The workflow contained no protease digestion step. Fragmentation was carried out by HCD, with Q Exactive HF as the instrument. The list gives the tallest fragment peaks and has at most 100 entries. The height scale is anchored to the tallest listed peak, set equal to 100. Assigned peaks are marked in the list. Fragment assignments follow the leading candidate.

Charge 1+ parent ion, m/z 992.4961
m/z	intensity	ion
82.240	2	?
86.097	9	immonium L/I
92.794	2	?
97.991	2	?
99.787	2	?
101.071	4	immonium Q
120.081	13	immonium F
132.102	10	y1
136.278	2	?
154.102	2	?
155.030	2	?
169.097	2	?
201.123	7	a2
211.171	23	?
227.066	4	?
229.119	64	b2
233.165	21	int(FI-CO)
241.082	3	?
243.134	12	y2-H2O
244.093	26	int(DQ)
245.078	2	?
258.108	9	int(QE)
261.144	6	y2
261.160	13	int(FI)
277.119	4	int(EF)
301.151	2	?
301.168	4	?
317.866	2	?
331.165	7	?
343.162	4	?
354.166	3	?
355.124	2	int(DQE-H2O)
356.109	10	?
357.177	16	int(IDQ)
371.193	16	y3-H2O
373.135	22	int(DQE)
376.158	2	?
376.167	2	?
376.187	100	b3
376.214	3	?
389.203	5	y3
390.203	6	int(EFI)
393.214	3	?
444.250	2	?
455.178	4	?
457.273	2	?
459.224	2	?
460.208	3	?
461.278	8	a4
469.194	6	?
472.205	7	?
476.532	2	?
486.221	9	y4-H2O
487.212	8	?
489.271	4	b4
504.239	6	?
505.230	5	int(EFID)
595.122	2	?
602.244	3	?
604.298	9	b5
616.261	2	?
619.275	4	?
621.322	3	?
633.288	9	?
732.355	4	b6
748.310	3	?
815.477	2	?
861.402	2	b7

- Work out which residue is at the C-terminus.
  Leucine or isoleucine (L/I)

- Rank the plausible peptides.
  VEFIDQEL
Posterior probability: 0.99

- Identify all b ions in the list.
  b2, b3, b4, b5, b6 and b7.